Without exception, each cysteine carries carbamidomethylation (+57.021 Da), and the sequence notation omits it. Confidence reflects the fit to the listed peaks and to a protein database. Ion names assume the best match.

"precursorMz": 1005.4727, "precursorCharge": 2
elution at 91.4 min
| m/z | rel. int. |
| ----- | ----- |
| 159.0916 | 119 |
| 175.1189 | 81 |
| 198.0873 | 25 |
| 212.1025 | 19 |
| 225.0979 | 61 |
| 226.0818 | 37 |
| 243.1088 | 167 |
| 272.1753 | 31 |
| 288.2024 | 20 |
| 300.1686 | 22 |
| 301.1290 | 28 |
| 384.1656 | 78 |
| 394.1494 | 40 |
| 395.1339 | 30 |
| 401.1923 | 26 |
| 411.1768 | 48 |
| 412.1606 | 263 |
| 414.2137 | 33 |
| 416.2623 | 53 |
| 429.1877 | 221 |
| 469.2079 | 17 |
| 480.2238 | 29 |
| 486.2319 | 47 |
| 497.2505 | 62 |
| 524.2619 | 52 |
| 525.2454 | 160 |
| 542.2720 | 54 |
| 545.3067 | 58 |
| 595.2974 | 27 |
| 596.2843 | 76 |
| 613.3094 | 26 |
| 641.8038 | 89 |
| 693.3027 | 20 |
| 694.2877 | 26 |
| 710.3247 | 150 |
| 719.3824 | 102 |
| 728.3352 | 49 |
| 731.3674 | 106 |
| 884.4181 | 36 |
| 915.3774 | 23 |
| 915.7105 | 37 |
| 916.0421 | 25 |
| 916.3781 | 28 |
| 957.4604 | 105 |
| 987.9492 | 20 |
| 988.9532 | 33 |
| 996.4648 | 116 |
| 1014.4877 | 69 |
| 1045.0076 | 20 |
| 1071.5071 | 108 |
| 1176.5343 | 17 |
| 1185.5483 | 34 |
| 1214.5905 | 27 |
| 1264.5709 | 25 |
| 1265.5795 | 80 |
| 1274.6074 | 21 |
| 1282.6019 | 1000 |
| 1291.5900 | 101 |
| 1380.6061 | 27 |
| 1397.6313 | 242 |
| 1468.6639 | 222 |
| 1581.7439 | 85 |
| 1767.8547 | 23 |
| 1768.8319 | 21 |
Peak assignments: y1 = 175.1189, y2 = 288.2024, y3 = 416.2623, y4 = 545.3067, y6 = 731.3674, y8 = 957.4604, y9 = 1014.4877, y10 = 1071.5071, y11 = 1185.5483, y12 = 1282.6019, y12^2 = 641.8038, y13 = 1397.6313, y14 = 1468.6639, y15 = 1581.7439, y16^2 = 884.4181, b2 = 243.1088, b3 = 429.1877, b4 = 542.2720, b5 = 613.3094, b6 = 728.3352, y12-NH3 = 1265.5795, y13-NH3 = 1380.6061, b2-H2O = 225.0979, b2-NH3 = 226.0818, b3-H2O = 411.1768, b3-NH3 = 412.1606, b4-H2O = 524.2619, b4-NH3 = 525.2454, b5-H2O = 595.2974, b5-NH3 = 596.2843, b6-H2O = 710.3247, a3 = 401.1923, internal PN = 212.1025, internal WL-CO = 272.1753, internal WL = 300.1686, internal NW = 301.1290, internal NWL = 414.2137, internal WLAD = 486.2319, immonium W = 159.0916
Peptide: QNWLADPNGGPEGEEQIR
Confidence: very high
PTMs: none
Formula: C85H128N26O31
Calculated monoisotopic mass: 2008.9239 Da
Precursor error: +3.5 ppm
From protein: Vinculin (VCL, P18206)
Organism: Homo sapiens
Residues whose order the peaks leave open: Q1-N2, P11-E12, G13-E14

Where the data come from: The origin of the sample is Homo sapiens. Sample details: material: peripheral blood mononuclear cell nuclear extract; treatment: none (nuclear proteome); extract: nuclear extract, FASP digest; method: label-free, SAX fractionation; fraction: SAX pH 3. The fragmentation method was HCD.